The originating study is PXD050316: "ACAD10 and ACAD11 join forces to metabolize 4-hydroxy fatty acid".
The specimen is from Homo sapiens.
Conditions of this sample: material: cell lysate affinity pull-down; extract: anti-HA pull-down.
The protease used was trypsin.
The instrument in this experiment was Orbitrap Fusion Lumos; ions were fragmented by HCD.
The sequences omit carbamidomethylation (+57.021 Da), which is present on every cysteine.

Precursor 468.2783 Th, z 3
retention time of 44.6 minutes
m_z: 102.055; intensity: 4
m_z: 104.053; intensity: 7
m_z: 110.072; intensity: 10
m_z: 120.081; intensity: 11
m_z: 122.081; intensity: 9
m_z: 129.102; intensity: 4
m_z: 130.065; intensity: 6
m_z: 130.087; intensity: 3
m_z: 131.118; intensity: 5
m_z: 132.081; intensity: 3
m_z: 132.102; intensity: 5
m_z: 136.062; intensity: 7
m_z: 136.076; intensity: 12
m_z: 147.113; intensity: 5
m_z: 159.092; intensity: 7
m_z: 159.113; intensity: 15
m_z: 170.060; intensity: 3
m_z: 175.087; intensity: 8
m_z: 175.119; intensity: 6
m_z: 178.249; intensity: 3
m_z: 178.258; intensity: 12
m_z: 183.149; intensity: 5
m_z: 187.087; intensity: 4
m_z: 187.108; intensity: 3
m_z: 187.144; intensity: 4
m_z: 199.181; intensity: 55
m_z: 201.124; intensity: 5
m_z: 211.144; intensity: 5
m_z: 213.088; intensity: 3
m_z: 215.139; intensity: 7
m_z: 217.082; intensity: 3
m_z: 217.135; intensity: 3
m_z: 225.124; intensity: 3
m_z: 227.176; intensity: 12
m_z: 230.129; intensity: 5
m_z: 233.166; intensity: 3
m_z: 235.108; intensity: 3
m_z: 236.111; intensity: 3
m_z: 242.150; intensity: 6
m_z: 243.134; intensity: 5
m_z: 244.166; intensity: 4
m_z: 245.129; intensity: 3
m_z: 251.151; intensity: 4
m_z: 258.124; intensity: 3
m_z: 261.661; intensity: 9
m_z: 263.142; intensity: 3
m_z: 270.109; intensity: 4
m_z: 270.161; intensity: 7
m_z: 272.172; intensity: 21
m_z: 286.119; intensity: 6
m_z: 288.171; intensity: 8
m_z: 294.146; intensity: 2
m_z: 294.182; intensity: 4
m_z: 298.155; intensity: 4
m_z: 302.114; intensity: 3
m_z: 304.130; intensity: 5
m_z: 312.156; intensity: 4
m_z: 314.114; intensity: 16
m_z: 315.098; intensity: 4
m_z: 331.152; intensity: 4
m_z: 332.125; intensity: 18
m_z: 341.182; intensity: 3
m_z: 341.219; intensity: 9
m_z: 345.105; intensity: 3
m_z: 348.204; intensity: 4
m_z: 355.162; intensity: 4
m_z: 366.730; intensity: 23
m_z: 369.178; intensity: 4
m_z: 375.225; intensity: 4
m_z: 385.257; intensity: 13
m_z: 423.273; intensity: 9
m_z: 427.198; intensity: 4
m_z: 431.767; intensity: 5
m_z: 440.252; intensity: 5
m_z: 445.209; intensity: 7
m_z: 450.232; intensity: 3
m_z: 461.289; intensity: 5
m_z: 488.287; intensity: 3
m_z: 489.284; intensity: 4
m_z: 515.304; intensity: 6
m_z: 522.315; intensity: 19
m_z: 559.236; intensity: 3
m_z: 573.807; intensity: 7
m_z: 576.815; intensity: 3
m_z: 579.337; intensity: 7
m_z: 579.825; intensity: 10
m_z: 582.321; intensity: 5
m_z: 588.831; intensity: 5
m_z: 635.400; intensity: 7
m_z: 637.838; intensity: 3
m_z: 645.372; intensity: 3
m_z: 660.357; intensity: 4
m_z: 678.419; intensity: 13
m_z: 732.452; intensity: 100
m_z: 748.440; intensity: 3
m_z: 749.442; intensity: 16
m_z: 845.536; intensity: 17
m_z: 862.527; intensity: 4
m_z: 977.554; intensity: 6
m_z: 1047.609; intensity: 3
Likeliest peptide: LIEW[Oxidation]LPLHLPR
Match confidence: strong
Mods: oxidation on W4
Molecular formula: C68H107N17O15
Precursor mass error: -0.1 ppm
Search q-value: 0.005
Neutral mass: 1401.813 Da
Identified fragments: 102.055 -> immonium E | 110.072 -> immonium H | 159.092 -> immonium W | 175.119 -> y1 | 183.149 -> internal LP-28 | 199.181 -> a2 | 211.144 -> internal LP | 215.139 -> internal IE-28 | 225.124 -> internal IE-18 | 227.176 -> b2 | 243.134 -> internal IE | 251.151 -> internal LH | 261.661 -> y4^2 | 272.172 -> y2 | 304.130 -> internal EW[Oxidation]-28 | 314.114 -> internal EW[Oxidation]-18 | 332.125 -> internal EW[Oxidation] | 348.204 -> internal PLH | 366.730 -> y6^2 | 385.257 -> y3 | 423.273 -> y7^2 | 427.198 -> internal IEW[Oxidation]-18 | 445.209 -> internal IEW[Oxidation] | 461.289 -> internal LPLH | 522.315 -> y4 | 579.825 -> y9-18^2 | 588.831 -> y9^2 | 635.400 -> y5 | 645.372 -> y10^2 | 732.452 -> y6 | 845.536 -> y7 | 1047.609 -> y8